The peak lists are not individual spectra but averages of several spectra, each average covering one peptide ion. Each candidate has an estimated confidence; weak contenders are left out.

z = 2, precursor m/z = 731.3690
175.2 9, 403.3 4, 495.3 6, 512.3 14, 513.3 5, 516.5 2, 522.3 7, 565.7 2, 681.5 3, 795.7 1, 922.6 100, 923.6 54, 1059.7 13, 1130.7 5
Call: EAMAHPYFLQVR
Assignment confidence: highly likely, 90%
Modifications: none
Elemental formula: C67H100N18O17S
Monoisotopic mass: 1460.7235 Da
Intensity explained: 93%
Bond coverage: 4 of 11
Fragment matches: 175.2 [y1], 403.3 [b4], 512.3 [a5], 522.3 [b5-H2O], 565.7 [y9²⁺], 922.6 [y7], 923.6 [y7 13C], 1059.7 [y8], 1130.7 [y9]

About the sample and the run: The sample was sourced from Zea mays. Fragmentation was done with HCD. Expect fragment mass errors of up to 0.5 m/z.